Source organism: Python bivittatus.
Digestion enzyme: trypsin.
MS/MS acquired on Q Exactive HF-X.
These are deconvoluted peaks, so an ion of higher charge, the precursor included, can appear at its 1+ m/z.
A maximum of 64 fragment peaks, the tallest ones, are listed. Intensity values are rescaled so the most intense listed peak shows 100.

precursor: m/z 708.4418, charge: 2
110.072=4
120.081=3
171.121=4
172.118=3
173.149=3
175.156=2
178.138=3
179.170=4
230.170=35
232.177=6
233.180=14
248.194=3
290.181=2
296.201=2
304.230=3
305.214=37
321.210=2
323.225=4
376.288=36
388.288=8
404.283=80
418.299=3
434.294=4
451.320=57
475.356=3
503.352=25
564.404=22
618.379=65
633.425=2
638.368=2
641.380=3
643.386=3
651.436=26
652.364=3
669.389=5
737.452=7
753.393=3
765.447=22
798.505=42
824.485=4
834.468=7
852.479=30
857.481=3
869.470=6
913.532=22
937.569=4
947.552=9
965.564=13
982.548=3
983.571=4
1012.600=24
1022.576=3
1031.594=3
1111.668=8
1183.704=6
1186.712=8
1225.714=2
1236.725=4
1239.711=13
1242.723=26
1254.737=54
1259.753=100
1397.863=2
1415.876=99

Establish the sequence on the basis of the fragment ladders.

Since the precursor at m/z 708.4418 has charge 2+, its neutral mass is 1414.869 Da.

y series, C-terminal residue first, counted from water plus a proton (19.018):
y1 451.320: +432.302 = K(+304.21)
y2 564.404: +113.084 = L/I
y3 651.436: +87.032 = S
y4 798.505: +147.069 = F
y5 913.532: +115.027 = D
y6 1012.600: +99.068 = V
Taking the last y ion from MH+ leaves 403.28 = V with the terminal +304.21

Stepping through the b ions from the N-terminus, beginning from a proton (1.007):
b1 404.283: +403.276 = V with the terminal +304.21
b2 503.352: +99.069 = V
b3 618.379: +115.027 = D
b4 765.447: +147.068 = F
b5 852.479: +87.032 = S
b6 965.564: +113.085 = L/I
Last b ion to whole peptide (MH+, less water): 432.30 = K(+304.21)

Peptide match (tmtpro)-VVDFSLK(tmtpro); calc. mass 1414.868 Da. These steps cannot tell L from I.

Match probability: 0.99
Peak identities:
y1	451.32
y2	564.40
y3	651.44
y4	798.51
y5	913.53
y6	1012.60
b1	404.28
b2	503.35
b3	618.38
b4	765.45
b5	852.48
b6	965.56
y1-NH3	434.29
y3-H2O	633.43
b5-H2O	834.47
b6-H2O	947.55
a1	376.29
a2	475.36
a4	737.45
a5	824.49
a6	937.57
prec	1415.88
immonium F	120.08
intact tag	305.21